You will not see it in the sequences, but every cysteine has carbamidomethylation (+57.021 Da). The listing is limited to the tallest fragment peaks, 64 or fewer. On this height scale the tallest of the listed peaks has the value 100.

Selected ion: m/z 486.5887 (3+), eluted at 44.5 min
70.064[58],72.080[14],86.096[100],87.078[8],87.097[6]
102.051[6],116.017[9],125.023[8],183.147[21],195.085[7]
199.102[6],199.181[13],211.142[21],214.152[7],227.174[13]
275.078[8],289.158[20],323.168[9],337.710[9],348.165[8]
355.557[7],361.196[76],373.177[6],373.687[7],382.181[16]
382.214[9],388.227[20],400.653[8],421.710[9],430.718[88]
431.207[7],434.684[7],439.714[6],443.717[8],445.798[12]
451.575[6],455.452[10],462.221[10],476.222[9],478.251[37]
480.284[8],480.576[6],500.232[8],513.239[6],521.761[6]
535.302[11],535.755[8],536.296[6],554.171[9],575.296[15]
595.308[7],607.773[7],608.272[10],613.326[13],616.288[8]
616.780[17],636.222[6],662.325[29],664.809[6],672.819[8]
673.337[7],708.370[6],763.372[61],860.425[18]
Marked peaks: immonium V = 72.080, immonium L/I = 86.096, a2 = 199.181, b2 = 227.174, y2 = 289.158, y5²⁺ = 348.165, b7-NH3²⁺ = 373.687, b7²⁺ = 382.214, y3 = 388.227, b8²⁺ = 462.221, p-H2O³⁺ = 480.576, y4 = 535.302, b9²⁺ = 535.755, y10-NH3²⁺ = 607.773, y10-NH3²⁺ 13C = 608.272, y10²⁺ = 616.288, y11²⁺ = 672.819
Sequence: IIGHDINCFVNR (fairly confident, 90%)
Modified residues: only the fixed ones
Precursor error: +13.5 ppm
Bond coverage: 6 of 11
Stretches of unproven order: G3-N7, N11-R12

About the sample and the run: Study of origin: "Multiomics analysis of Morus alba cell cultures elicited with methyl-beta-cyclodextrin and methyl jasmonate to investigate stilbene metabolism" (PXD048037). The sample under study is from Morus alba. Experimental condition: material: suspension culture cells; extract: total protein, phenol extraction, tryptic digest; treatment: control (unelicited); time: 24 h. Digestion was done with trypsin. MS/MS on 6550 iFunnel Q-TOF LC/MS, fragmentation by CID.